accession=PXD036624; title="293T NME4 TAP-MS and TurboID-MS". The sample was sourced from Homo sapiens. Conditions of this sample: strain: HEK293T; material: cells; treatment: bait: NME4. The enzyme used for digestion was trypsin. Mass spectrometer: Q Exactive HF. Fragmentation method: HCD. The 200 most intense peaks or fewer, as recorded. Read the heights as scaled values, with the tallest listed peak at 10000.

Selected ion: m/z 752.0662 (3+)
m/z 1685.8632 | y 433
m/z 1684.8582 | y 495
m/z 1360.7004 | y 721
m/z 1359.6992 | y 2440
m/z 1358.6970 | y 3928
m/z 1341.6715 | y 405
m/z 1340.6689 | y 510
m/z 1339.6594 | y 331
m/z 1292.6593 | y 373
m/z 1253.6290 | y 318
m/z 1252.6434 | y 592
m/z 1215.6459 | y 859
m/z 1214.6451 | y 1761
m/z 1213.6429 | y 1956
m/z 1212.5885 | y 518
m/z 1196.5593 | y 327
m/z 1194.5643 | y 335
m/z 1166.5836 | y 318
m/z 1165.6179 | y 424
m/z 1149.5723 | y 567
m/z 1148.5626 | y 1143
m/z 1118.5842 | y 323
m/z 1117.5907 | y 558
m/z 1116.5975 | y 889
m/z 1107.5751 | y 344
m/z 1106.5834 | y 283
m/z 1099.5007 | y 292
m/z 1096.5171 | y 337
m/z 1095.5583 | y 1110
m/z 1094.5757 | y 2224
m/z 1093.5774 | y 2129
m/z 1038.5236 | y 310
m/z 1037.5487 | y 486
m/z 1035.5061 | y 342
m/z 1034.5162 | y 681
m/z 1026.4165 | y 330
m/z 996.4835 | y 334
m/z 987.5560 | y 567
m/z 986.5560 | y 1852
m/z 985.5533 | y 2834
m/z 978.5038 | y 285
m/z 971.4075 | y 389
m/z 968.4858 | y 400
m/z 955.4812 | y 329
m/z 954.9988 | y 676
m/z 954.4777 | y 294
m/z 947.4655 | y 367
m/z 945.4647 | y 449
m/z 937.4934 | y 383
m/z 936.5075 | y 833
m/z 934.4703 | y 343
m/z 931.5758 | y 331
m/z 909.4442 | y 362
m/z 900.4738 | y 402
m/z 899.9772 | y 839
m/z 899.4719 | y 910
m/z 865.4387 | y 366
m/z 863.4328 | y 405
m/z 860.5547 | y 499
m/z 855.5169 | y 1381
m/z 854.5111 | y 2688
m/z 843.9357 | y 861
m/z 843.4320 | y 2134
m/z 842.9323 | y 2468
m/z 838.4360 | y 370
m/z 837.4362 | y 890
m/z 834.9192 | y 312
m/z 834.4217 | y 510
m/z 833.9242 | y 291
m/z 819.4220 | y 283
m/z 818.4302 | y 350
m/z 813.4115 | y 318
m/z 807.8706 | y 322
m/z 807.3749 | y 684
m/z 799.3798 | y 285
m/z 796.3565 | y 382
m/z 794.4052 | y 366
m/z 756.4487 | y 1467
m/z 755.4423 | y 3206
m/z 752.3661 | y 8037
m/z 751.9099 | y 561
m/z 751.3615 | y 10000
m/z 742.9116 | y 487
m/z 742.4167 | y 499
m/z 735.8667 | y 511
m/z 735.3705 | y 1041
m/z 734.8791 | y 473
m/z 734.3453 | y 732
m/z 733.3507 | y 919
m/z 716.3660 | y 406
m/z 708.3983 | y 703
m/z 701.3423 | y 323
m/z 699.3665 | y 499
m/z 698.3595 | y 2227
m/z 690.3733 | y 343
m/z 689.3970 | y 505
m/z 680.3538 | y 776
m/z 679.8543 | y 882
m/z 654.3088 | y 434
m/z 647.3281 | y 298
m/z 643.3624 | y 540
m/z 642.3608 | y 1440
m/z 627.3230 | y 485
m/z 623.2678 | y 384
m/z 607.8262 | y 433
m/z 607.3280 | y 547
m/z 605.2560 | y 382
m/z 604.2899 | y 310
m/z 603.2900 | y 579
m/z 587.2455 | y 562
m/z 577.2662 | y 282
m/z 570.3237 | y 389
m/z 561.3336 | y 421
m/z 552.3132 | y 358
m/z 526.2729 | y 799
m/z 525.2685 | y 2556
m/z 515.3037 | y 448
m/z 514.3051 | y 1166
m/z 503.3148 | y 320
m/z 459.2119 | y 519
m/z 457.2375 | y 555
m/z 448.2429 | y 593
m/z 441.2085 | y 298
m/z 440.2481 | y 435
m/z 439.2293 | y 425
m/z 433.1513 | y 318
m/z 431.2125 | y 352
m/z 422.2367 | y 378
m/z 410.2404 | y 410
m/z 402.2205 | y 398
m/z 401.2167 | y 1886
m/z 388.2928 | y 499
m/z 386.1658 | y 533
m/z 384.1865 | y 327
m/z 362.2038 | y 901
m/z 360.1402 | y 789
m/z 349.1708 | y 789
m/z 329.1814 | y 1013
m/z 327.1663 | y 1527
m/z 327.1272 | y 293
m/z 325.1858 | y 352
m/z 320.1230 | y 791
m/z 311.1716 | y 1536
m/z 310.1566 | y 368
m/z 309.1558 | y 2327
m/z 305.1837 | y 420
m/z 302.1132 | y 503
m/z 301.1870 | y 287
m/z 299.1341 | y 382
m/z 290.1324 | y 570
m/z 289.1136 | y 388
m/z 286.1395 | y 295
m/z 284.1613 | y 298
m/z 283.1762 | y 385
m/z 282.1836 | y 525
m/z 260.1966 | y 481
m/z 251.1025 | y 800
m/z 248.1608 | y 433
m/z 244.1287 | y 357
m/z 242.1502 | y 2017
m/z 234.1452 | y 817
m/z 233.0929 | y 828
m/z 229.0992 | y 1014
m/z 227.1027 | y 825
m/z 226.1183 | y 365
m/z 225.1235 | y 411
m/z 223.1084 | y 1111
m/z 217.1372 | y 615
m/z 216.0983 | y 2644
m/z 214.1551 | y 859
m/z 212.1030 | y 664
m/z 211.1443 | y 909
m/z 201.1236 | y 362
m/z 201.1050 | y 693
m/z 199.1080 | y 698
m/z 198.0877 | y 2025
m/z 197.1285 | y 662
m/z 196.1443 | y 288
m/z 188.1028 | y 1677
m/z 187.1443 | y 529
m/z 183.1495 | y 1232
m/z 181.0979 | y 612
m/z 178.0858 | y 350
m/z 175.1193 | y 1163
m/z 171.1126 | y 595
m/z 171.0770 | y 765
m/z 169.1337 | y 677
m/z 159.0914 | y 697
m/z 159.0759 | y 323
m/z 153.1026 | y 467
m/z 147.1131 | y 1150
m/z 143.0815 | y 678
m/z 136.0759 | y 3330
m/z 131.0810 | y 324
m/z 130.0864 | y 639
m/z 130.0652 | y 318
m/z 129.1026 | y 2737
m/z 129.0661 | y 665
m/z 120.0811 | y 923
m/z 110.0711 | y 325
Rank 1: NTIQLPTQPLNSEEWDKLK
ID confidence: 0.99
PTMs: none | Monoisotopic mass: 2253.1641 Da | Mass error: +5.6 ppm | Explained intensity: 28% | Cleavages seen: 13 of 18 | From protein: Mitochondrial ribonuclease P catalytic subunit (PRORP, O15091) | Position in protein: 110-128 | Neutral mass: 2253.177 Da | Order not fixed by the main ion series: N1-T2, T7-Q8, P9-L10, S12-E14
Ion assignments: y1 (147.1131), y2 (260.1966), y3 (388.2928), y4 (503.3148), y5 (689.3970), y8 (1034.5162), y9 (1148.5626), y11 (1358.6970), y11++ (679.8543), y13++ (794.4052), y14 (1684.8582), y14++ (842.9323), y15++ (899.4719), b2 (216.0983), b3 (329.1814), b4 (457.2375), b5 (570.3237), y1-H2O (129.1026), y1-NH3 (130.0864), y12-H2O++ (734.8791), y12-NH3++ (735.3705), y14-H2O++ (833.9242), y14-NH3++ (834.4217), y16-NH3++ (954.9988), b2-H2O (198.0877), b3-H2O (311.1716), b4-H2O (439.2293), b5-H2O (552.3132), a2 (188.1028), a3 (301.1870), PTQ-H2O internal (309.1558), PLN internal (325.1858), PTQ internal (327.1663), QLPT internal (440.2481), W immonium (159.0914), PTQ-H2O internal isotope (310.1566), y11++ isotope (680.3538), y12-NH3++ isotope (735.8667), y14-NH3++ isotope (834.9192), y14++ isotope (843.4320), y14++ 2nd isotope (843.9357), y15++ isotope (899.9772), y15++ 2nd isotope (900.4738), y9 isotope (1149.5723), y11 isotope (1359.6992), y11 2nd isotope (1360.7004), y14 isotope (1685.8632)